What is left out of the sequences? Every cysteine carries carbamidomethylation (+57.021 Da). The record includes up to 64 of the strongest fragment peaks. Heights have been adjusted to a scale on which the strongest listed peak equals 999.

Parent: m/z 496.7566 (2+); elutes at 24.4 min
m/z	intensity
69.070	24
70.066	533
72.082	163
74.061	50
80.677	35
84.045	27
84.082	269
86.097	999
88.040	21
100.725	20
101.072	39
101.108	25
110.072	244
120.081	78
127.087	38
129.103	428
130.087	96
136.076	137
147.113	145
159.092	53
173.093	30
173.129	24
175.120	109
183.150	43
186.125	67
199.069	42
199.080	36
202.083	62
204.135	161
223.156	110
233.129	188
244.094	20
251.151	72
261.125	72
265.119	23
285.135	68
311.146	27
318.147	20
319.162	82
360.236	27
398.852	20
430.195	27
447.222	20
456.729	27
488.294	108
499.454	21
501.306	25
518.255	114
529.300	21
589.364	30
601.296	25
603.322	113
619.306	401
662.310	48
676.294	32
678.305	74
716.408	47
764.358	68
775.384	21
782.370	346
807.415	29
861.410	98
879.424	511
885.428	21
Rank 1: IPYTAQDGK
ID confidence: 99%
PTMs: none
Molecular formula: C44H69N11O15
Calculated mass: 991.4975 Da
Mass error: +1.2 ppm
Backbone bonds with an ion: 8 of 8
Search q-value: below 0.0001
Precursor neutral mass: 991.499 Da
Fragment assignments: 70.066 immonium P; 74.061 immonium T; 84.045 immonium Q-NH3; 84.082 immonium K-NH3; 86.097 immonium L/I; 88.040 immonium D; 101.072 immonium Q; 101.108 immonium K; 129.103 y1-H2O; 130.087 y1-NH3; 136.076 immonium Y; 147.113 y1; 173.093 TA internal; 183.150 a2; 186.125 y2-H2O; 204.135 y2; 233.129 PY-CO internal; 244.094 QD internal; 261.125 PY internal; 265.119 YT internal; 319.162 y3; 430.195 y4-NH3; 447.222 y4; 518.255 y5; 601.296 y6-H2O; 619.306 y6; 676.294 PYTAQD internal; 764.358 y7-H2O; 782.370 y7; 861.410 y8-H2O; 879.424 y8

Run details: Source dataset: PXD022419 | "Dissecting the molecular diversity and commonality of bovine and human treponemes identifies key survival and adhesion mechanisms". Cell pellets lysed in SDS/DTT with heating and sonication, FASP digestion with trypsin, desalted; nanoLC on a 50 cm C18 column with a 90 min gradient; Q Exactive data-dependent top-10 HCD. Experimental condition: organism: Treponema phagedenis; material: cell pellet. Proteins were cut into peptides with trypsin. The spectra were recorded on Q Exactive.